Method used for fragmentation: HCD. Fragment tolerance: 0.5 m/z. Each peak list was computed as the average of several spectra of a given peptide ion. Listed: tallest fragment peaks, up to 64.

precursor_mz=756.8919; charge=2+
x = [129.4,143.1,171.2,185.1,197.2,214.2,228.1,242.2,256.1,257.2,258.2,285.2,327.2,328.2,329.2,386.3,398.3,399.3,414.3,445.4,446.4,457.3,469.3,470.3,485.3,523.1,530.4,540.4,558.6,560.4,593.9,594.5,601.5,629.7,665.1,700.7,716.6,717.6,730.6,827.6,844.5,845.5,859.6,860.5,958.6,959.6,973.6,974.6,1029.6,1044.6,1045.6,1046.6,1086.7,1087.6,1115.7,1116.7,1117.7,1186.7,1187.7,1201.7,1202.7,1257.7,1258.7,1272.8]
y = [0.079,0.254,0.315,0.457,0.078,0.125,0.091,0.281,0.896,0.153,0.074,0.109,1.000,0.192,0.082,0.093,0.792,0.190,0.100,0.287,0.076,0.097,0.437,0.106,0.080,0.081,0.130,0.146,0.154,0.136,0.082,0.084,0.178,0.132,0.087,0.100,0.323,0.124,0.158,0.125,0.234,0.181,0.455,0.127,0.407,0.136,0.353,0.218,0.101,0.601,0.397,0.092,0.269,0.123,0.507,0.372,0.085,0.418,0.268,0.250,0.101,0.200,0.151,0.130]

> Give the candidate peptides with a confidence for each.
(+42.01)-AAAAAAAEQGVDAARK (almost certain, 99%)

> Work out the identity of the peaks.
* 185.1 = b2
* 228.1 = a3
* 256.1 = b3
* 285.2 = y2-H2O
* 327.2 = b4
* 398.3 = b5
* 399.3 = b5 isotope
* 445.4 = y4
* 446.4 = y4 isotope
* 469.3 = b6
* 470.3 = b6 isotope
* 523.1 = y10++
* 540.4 = b7
* 558.6 = y11++
* 560.4 = y5
* 593.9 = y12++
* 629.7 = y13++
* 665.1 = y14++
* 700.7 = y15++
* 716.6 = y7
* 717.6 = y7 isotope
* 844.5 = y8
* 973.6 = y9
* 974.6 = y9 isotope
* 1044.6 = y10
* 1045.6 = y10 isotope
* 1115.7 = y11
* 1116.7 = y11 isotope
* 1186.7 = y12
* 1187.7 = y12 isotope
* 1257.7 = y13
* 1258.7 = y13 isotope

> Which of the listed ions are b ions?
b2, b3, b4, b5, b6 and b7.